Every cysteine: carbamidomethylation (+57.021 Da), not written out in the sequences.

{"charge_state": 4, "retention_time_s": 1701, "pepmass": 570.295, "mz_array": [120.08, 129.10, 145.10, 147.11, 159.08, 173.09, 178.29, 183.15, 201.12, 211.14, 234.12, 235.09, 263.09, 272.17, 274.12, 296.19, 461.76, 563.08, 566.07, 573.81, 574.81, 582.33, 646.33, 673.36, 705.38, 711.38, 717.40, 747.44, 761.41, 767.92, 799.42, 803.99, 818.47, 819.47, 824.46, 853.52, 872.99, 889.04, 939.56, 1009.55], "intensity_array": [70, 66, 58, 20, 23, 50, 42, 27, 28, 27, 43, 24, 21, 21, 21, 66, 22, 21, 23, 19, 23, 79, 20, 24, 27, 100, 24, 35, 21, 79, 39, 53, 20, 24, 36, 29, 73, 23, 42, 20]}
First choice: AAMMEPLIGFAHGQINFFKR (90%)
Modifications: none | Elemental formula: C105H160N28O25S2 | Calculated monoisotopic mass: 2277.1551 Da | Bond coverage: 7 of 19 | Residues whose order the peaks leave open: A1-M3, M4-E5, G9-A11, G13-R20
Fragment assignments: {"711.38": "y12++", "767.92": "y13++", "582.33": "y15+++", "872.99": "y15++", "120.08": "imm F", "824.46": "y14++", "274.12": "b3", "1009.55": "y8", "573.81": "y9++"}

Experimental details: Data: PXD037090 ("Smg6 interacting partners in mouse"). Sample from Mus musculus. For digestion, trypsin was used. Fragmentation by HCD; spectra measured on LTQ Orbitrap Elite.